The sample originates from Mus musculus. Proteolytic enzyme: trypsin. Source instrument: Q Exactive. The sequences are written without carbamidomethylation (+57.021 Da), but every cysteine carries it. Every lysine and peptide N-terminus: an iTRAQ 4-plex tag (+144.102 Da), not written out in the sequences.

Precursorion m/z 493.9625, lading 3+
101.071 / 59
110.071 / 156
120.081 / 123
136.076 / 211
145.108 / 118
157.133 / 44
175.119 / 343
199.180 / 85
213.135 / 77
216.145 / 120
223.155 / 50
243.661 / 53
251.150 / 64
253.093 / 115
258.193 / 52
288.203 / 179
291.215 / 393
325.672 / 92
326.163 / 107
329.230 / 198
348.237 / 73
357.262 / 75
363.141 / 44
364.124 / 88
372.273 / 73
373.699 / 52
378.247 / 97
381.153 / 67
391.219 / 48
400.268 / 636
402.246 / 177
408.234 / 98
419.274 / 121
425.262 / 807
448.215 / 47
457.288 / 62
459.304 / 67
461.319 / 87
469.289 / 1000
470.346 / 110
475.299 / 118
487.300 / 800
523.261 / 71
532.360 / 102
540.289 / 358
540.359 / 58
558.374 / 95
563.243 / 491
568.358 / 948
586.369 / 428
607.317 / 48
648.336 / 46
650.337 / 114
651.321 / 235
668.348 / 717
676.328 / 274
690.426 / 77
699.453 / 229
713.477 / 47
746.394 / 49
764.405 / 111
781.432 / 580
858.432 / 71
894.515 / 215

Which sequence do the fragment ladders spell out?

Neutral mass 1478.866 Da (precursor m/z 493.9625, 3+).

y ladder, read from the C-terminal end, beginning with water plus a proton (19.018):
y1 175.119: +156.101 = R
y2 288.203: +113.084 = L/I
y3 425.262: +137.059 = H
y4 540.289: +115.027 = D
y5 668.348: +128.059 = Q
y6 781.432: +113.084 = L/I
y7 894.515: +113.083 = L/I
Difference between MH+ and the last y ion: 585.36 = a gap of unknown composition

b ions read from the N-terminal end; the starting point is a proton (1.007):
b1 216.145: +215.138 = A with the terminal +144.10
b2 329.230: +113.085 = L/I
b3 400.268: +71.038 = A
b4 487.300: +87.032 = S
b5 586.369: +99.069 = V
b6 699.453: +113.084 = L/I

With a calculated mass of 1478.869 Da, ALASVLLQDHIR is the matched peptide. Note that the steps do not separate L from I.

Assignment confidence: secure
Assignments: {"101.071": "imm Q", "110.071": "imm H", "145.108": "cleaved tag", "175.119": "y1", "213.135": "y3 2+", "216.145": "b1", "223.155": "int(HI-CO)", "251.150": "int(HI)", "253.093": "int(DH)", "288.203": "y2", "325.672": "y5-H2O 2+", "326.163": "y5-NH3 2+", "329.230": "b2", "372.273": "a3", "381.153": "int(QDH)", "391.219": "y6 2+", "400.268": "b3", "408.234": "y3-NH3", "425.262": "y3", "459.304": "a4", "469.289": "b4-H2O", "487.300": "b4", "523.261": "y4-NH3", "540.289": "y4", "558.374": "a5", "568.358": "b5-H2O", "586.369": "b5", "650.337": "y5-H2O", "651.321": "y5-NH3", "668.348": "y5", "699.453": "b6", "764.405": "y6-NH3", "781.432": "y6", "894.515": "y7"}